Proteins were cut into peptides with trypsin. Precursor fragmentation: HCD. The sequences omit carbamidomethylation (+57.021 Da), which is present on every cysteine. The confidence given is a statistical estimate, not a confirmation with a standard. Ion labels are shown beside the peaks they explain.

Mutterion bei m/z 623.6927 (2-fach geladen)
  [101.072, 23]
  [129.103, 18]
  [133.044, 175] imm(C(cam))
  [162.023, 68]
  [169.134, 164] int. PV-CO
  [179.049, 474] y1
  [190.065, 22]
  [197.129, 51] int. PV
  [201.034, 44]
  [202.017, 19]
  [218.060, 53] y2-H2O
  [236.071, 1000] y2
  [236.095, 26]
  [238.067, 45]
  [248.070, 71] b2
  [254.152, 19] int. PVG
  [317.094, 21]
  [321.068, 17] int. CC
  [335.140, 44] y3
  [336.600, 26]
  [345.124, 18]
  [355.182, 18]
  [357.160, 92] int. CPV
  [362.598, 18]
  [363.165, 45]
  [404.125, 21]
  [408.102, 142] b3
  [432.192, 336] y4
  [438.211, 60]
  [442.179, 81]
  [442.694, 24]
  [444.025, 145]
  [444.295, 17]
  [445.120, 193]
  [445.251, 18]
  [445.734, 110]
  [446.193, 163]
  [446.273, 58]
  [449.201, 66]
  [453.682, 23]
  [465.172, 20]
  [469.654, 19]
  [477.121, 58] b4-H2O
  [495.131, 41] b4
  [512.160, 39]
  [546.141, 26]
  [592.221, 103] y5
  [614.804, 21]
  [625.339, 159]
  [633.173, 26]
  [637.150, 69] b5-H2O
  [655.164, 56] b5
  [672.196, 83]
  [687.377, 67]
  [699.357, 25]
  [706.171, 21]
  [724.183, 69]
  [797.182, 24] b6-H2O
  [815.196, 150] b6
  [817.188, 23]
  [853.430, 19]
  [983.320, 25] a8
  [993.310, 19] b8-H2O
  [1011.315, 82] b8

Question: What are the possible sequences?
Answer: SCCSCCPVGC (99%)

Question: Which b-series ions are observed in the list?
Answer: b2, b3, b4, b5, b6 and b8.

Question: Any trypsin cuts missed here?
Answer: Missed sites: 0.

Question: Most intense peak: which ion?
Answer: m/z 236.071 is identified as y2, representing the last 2 residues (GC), charge 1+.